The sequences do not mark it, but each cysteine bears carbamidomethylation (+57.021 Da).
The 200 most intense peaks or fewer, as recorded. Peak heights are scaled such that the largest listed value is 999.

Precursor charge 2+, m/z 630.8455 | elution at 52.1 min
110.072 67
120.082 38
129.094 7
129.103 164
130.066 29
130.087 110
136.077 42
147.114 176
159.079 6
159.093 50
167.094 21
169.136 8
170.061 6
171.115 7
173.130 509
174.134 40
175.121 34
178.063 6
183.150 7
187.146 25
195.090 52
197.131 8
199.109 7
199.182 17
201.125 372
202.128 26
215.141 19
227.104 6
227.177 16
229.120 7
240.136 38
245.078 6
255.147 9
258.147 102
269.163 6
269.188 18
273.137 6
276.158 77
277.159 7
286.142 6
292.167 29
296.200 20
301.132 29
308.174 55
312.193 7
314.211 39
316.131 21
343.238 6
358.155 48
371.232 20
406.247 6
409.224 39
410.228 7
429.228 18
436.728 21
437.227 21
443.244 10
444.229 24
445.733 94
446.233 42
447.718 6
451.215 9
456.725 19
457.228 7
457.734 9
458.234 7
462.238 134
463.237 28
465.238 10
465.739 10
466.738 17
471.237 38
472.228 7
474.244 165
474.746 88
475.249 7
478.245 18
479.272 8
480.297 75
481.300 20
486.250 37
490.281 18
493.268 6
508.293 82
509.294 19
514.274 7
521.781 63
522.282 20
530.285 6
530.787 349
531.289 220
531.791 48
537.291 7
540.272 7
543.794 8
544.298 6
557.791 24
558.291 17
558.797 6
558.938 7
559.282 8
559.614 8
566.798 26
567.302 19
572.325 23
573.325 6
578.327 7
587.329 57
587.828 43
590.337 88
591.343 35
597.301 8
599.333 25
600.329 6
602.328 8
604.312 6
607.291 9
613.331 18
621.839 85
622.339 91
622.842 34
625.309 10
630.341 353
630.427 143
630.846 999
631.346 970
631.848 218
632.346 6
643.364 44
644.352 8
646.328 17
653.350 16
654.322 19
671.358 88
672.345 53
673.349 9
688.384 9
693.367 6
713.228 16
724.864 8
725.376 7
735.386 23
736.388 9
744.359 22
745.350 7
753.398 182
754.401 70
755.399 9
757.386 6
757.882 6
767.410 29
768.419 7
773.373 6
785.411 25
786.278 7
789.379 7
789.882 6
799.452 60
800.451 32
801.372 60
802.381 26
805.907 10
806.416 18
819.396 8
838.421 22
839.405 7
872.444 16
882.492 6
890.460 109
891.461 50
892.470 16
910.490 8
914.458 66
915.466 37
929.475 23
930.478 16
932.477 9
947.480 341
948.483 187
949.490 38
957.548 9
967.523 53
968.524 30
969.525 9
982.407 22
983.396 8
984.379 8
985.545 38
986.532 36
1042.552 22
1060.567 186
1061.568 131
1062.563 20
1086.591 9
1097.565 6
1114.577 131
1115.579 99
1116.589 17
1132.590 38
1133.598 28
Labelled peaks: y1 +K (147.114), y2 +E (276.158), y3 +W (462.238), y4 +K (590.337), y5 +Y (753.398), y6 +H (890.460), y6++ (445.733), y7 +G (947.480), y7++ (474.244), y8 +L (1060.567), y8++ (530.787), y9++ +L (587.329), b2 +SL (201.125), b3 +L (314.211), b4 +G (371.232), b5 +H (508.293), b6 +Y (671.358), b7 +K (799.452), b8++ +W (493.268), b9 +E (1114.577), b9++ (557.791), y1-H2O (129.103), y1-NH3 (130.087), y2-H2O (258.147), y3-H2O (444.229), y4-H2O (572.325), y5-H2O (735.386), y6-H2O (872.444), y6-H2O++ (436.728), y7-H2O (929.475), y7-H2O++ (465.238), y8-H2O (1042.552), y8-H2O++ (521.781), y9-H2O++ (578.327), b3-H2O (296.200), b5-H2O (490.281), b6-H2O (653.350), b8-H2O (967.523), a2 (173.130), a4 (343.238), a5 (480.297), a6 (643.364), prec-H2O++ (621.839), prec++ (630.846), int(GH-CO) (167.094), int(LG) (171.115), int(GH) (195.090), int(LL-CO) (199.182), int(LL) (227.177), int(HY-CO) (273.137), int(YK) (292.167), int(HY) (301.132), int(LGH) (308.174), int(WE) (316.131), int(GHY) (358.155), int(HYK) (429.228), int(LGHY) (471.237), int(YKW) (478.245), int(GHYK) (486.250), int(YKWE) (607.291), imm(H) (110.072), imm(Y) (136.077), imm(W) (159.093), a2 isotope (174.134), b2 isotope (202.128), y2 isotope (277.159), y6-H2O++ isotope (437.227), y6++ isotope (446.233), y3 isotope (463.237), y7-H2O++ isotope (465.739), y7++ isotope (474.746), y7++ 2nd isotope (475.249), a5 isotope (481.300), b5 isotope (509.294), y8-H2O++ isotope (522.282), y8++ isotope (531.289), y8++ 2nd isotope (531.791), b9++ isotope (558.291), b9++ 2nd isotope (558.797), y4-H2O isotope (573.325), y9++ isotope (587.828), y4 isotope (591.343), prec-H2O++ isotope (622.339), prec-H2O++ 2nd isotope (622.842), prec++ isotope (631.346), prec++ 2nd isotope (631.848), prec++ 3rd isotope (632.346), y5-H2O isotope (736.388), y5 isotope (754.401), y5 2nd isotope (755.399), b7 isotope (800.451), y6 isotope (891.461), y6 2nd isotope (892.470), y7-H2O isotope (930.478), y7 isotope (948.483), y7 2nd isotope (949.490), b8-H2O isotope (968.524), b8-H2O 2nd isotope (969.525), y8 isotope (1061.568), y8 2nd isotope (1062.563), b9 isotope (1115.579), b9 2nd isotope (1116.589)
Match: SLLGHYKWEK
Posterior probability: 0.99
Modifications: none
Molecular formula: C60H89N15O15
Calculated mass: 1259.6663 Da
Share of listed intensity explained: 82%
Protein: Glutamate receptor 3 (GRIA3, P42263)
Location: 151-160

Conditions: This sample is of Homo sapiens origin. MS2 fragmentation method: HCD.